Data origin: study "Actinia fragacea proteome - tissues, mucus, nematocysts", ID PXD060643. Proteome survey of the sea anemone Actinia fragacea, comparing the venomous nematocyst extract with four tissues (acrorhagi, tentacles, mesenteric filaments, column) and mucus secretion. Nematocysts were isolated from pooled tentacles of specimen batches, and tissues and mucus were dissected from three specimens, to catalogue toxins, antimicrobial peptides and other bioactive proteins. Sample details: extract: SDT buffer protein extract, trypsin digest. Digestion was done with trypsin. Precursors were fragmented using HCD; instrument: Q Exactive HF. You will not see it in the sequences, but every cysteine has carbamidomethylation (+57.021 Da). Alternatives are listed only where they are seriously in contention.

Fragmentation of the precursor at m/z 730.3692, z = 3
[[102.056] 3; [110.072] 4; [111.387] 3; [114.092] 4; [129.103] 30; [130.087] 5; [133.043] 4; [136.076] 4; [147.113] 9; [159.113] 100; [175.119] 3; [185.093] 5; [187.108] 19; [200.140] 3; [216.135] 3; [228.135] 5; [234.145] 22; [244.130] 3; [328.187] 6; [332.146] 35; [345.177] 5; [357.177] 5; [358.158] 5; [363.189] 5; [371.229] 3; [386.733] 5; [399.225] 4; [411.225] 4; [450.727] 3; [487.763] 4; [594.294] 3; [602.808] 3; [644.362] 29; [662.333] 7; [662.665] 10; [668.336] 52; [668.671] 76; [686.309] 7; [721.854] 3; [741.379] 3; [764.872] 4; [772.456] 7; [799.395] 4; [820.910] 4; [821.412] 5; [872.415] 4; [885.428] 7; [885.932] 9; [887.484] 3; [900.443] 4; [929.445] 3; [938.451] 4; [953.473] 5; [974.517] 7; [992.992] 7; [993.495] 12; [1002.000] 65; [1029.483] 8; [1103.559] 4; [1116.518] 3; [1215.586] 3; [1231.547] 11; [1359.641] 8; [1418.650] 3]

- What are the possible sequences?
  SVPSTREDLTESDKPAIESK - high, 99%

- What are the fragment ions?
  102.056 (imm. E) | 129.103 (y1-H2O) | 130.087 (y1-NH3) | 147.113 (y1) | 159.113 (a2) | 185.093 (internal-PS) | 187.108 (b2) | 216.135 (y2-H2O) | 234.145 (y2) | 244.130 (internal-DK) | 345.177 (y3-H2O) | 358.158 (internal-EDL) | 363.189 (y3) | 386.733 (y7^2) | 411.225 (internal-PAIE) | 487.763 (y9^2) | 594.294 (y11-NH3^2) | 602.808 (y11^2) | 644.362 (y6) | 668.336 (y18^3) | 668.671 (y18^3 M+1) | 686.309 (internal-PSTRED) | 772.456 (y7) | 872.415 (b8) | 887.484 (y8) | 953.473 (y17^2) | 974.517 (y9) | 992.992 (y18-H2O^2) | 993.495 (y18-NH3^2) | 1002.000 (y18^2) | 1103.559 (y10) | 1215.586 (b11)